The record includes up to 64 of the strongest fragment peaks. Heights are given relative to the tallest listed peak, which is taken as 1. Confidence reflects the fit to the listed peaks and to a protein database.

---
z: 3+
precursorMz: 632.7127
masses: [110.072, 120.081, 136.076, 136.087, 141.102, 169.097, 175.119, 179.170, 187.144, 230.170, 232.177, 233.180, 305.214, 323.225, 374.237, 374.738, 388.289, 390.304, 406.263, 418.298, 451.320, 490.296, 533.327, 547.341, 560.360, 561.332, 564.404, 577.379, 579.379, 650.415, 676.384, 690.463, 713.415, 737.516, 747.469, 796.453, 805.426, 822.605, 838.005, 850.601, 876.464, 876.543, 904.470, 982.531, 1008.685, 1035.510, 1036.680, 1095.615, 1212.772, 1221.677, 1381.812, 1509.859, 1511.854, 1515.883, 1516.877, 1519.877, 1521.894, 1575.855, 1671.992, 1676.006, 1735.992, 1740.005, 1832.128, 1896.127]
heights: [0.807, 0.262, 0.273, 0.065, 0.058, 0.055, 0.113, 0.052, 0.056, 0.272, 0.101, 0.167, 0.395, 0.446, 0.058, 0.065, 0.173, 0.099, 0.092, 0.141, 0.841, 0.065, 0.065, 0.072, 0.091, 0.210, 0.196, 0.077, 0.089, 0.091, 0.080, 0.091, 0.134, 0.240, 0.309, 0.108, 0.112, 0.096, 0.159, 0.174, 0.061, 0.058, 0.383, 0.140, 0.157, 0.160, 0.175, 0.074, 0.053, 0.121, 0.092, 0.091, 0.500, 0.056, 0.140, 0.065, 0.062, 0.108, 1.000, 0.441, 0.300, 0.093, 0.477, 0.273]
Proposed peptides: {"[TMTpro]-K[TMTpro]IWM[Oxidation]FDK[TMTpro]": "probable, 95%"}
Mods: a TMTpro tag on the N-terminus, a TMTpro tag on K1, oxidation on M4 and a TMTpro tag on K7 | Molecular formula: C71[13C]21H145N13[15N]6O20S | Calculated monoisotopic mass: 1895.1161 Da | Intensity explained: 26% | Bond coverage: 5 of 6 | From protein: Malic enzyme (ME2, A0A9F5MRL0) | Position in protein: 340-346 | Precursor neutral mass: 1895.116 Da
Peak annotations: 120.081 imm F, 305.214 intact tag, 451.320 y1, 713.415 y3, 737.516 b1, 796.453 y4-CH4SO, 822.605 a2, 850.601 b2, 982.531 y5-CH4SO, 1008.685 a3, 1036.680 b3, 1095.615 y6-CH4SO, 1381.812 b6-CH4SO, 1896.127 precursor

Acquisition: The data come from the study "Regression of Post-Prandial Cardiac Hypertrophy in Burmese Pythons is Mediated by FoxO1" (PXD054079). The sample material stems from Python bivittatus. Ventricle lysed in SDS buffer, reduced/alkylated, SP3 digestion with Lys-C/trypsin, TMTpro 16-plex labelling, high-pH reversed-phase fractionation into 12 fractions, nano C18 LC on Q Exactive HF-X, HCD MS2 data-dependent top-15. Sample conditions: material: heart ventricle tissue; mixed: pooled feeding timepoints (TMT multiplex). Digestion enzyme: trypsin. Acquisition was done on Q Exactive HF-X. These are deconvoluted peaks, so an ion of higher charge, the precursor included, can appear at its 1+ m/z.